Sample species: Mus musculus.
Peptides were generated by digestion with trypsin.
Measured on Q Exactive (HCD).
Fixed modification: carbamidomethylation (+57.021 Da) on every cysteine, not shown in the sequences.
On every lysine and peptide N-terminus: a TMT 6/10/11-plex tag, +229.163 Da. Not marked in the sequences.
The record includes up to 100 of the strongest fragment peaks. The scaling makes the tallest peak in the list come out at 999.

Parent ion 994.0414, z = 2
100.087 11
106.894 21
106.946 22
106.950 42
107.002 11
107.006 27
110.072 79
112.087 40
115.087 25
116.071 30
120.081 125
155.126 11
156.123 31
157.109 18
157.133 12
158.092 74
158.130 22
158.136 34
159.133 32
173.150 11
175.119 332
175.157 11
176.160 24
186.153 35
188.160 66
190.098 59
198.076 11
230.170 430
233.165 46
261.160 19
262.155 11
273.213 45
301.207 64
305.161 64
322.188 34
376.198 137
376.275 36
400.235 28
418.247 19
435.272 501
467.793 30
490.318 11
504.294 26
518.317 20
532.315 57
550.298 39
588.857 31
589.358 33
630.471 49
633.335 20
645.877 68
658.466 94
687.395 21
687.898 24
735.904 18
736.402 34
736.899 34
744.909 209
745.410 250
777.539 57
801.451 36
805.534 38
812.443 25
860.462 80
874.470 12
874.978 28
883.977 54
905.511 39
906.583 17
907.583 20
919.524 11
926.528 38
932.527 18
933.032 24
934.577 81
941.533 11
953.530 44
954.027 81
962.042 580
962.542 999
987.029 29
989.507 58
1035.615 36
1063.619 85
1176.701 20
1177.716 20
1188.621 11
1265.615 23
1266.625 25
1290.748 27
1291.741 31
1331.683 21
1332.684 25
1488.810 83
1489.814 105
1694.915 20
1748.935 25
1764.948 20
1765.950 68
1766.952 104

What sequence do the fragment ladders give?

The uncharged mass of the precursor at m/z 994.0414 (2+) is 1986.068 Da.

y ions, from the C-terminus, starting at water plus a proton (19.018):
y1 175.119: +156.101 = R
y2 322.188: +147.069 = F
y3 435.272: +113.084 = L/I
y4 550.298: +115.026 = D
Remaining mass between the last y ion and MH+: 1436.78 = a gap (residues unknown)

Beginning at a proton (1.007), read the b ions from the N-terminus:
b1 301.207: +300.200 = A with the terminal +229.16
b2 658.466: +357.259 = K(+229.16)
b3 805.534: +147.068 = F
b4 934.577: +129.043 = E
b5 1063.619: +129.042 = E
b6 1176.701: +113.082 = L/I
b7 1290.748: +114.047 = N

Given the precursor mass, the b ion at 1290.748 and the y ion at 550.298 break bonds that are 147.04 apart: M(+15.99)

Calculated mass 1986.065 Da; matched peptide AKFEELNM[Oxidation]DLFR. The ladders do not distinguish L from I.

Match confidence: very high, 99%
Interpreted peaks: 175.119 y1 +R, 322.188 y2 +F, 435.272 y3 +L, 550.298 y4 +D, 301.207 b1 +A, 658.466 b2 +K, 805.534 b3 +F, 934.577 b4 +E, 1063.619 b5 +E, 1176.701 b6 +L, 588.857 b6^2, 1290.748 b7 +N, 645.877 b7^2, 157.109 y1-H2O, 158.092 y1-NH3, 305.161 y2-NH3, 418.247 y3-NH3, 633.335 y5-CH4SO, 860.462 y7-CH4SO, 989.507 y8-CH4SO, 1265.615 y10-CH4SO, 1488.810 b9-CH4SO, 273.213 a1, 630.471 a2, 777.539 a3, 906.583 a4, 962.042 parent-CH4SO^2, 112.087 immonium R-NH3, 120.081 immonium F, 230.170 tag ion, 589.358 b6^2+i, 907.583 a4+i, 962.542 parent-CH4SO^2+i, 1266.625 y10-CH4SO+i, 1291.741 b7+i, 1489.814 b9-CH4SO+i